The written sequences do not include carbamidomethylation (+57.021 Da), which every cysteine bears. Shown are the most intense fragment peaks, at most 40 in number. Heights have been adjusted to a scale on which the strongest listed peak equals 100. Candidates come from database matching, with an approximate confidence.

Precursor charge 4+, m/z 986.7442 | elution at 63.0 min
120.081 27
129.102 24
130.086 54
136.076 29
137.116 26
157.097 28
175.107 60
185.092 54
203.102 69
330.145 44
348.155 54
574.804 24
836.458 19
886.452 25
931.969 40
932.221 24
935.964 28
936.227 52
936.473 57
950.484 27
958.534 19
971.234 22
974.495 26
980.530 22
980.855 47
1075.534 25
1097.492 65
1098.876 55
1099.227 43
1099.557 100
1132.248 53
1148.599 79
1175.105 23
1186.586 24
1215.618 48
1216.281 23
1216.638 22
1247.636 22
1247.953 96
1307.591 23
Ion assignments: 1099.557 (y30³⁺ iso1), 1247.953 (y34³⁺), 1148.599 (y10), 203.102 (b2), 175.107 (a2), 185.092 (b2-H2O), 348.155 (int. PSY), 1132.248 (y31³⁺), 1215.618 (y33³⁺), 330.145 (int. PSY-H2O), 1099.227 (y30³⁺), 136.076 (imm Y), 120.081 (imm F), 1075.534 (y29³⁺), 574.804 (y10²⁺), 1186.586 (y32³⁺), 836.458 (y7)
Peptide call: TTPSYVAFTDTERLIGDAAKNQVAMN(+0.98)PTNTVFDAKR
Probability: 20%
Runners-up: TTPSYVAFTDTERLIGDAAKN(+0.98)QVAMNPTNTVFDAKR (prob. 15%); TTPSYVAFTDTERLIGDAAKNQ(+0.98)VAMNPTNTVFDAKR (prob. 15%); TTPSYVAFTDTERLIGDAAKNQVAMNPTNTVFDAKR picked at isotope +1 (prob. 10%)

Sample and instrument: This one is from Homo sapiens. Enzyme: trypsin. Fragmentation was carried out by HCD.